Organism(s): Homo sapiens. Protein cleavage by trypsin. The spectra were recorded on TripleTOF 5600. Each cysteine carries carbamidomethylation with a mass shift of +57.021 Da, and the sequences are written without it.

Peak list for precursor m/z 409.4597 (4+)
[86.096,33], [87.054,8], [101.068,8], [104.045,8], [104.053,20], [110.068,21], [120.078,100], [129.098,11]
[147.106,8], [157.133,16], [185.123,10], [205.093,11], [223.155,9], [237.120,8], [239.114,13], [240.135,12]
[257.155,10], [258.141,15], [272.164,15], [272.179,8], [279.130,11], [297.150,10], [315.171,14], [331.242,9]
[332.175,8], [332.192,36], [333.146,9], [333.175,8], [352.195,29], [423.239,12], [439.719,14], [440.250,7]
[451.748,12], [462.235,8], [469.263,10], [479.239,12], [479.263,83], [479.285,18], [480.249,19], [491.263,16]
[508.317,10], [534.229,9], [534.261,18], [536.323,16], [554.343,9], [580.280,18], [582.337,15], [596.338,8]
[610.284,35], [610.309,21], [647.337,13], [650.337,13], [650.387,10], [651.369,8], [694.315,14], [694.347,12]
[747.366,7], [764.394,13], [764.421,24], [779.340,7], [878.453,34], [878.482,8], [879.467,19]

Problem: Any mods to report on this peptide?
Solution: Modifications to report: none.

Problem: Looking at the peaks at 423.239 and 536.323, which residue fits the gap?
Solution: The gap is 113.084, which matches leucine or isoleucine (L/I), residue mass 113.084.

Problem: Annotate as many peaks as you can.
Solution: {"immonium L/I": 86.096, "immonium M": 104.053, "a2": 157.133, "y4++": 240.135, "y2-NH3": 258.141, "y3-NH3": 315.171, "y3": 332.192, "b4": 423.239, "b8++": 439.719, "y4-NH3": 462.235, "int(HLNN)": 479.239, "y4": 479.263, "b5": 536.323, "y5": 610.309, "b7-NH3": 747.366, "b7": 764.394, "b8": 878.453}

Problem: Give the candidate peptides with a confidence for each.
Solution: AITHLNNNFMFGQK
Estimated probability: 99%